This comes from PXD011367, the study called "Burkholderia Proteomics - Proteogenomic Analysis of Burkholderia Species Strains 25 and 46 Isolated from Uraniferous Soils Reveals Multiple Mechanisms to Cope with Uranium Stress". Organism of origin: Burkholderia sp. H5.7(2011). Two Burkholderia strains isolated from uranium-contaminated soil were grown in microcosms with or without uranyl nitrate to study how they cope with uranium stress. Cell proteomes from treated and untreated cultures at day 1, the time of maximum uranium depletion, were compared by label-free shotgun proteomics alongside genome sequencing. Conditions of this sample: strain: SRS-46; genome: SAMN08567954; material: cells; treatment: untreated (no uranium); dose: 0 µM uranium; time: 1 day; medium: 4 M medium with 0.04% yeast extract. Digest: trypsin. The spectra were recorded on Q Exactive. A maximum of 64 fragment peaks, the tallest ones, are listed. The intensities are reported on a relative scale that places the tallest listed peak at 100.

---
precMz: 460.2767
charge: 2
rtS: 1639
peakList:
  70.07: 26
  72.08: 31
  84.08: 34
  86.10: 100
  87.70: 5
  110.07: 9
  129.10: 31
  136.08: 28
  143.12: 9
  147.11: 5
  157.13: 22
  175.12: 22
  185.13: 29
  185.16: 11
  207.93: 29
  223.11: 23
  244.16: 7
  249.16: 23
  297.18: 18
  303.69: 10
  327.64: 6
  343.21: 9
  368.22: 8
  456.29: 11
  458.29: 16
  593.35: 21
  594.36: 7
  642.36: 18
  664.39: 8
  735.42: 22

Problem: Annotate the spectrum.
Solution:
175.12 → y1
343.21 → y3
456.29 → y4
593.35 → y5
297.18 → y5^2
664.39 → y6
735.42 → y7
368.22 → y7^2
185.13 → b2
157.13 → a2
70.07 → immonium P
86.10 → immonium L/I
110.07 → immonium H

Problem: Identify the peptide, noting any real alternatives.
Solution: ALAAHLAPR [near certain, 99%]

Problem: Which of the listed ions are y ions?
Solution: y1, y3, y4, y5, y6 and y7.

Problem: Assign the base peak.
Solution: At m/z 86.10 the ion is immonium L/I, which denotes the immonium ion of leucine or isoleucine.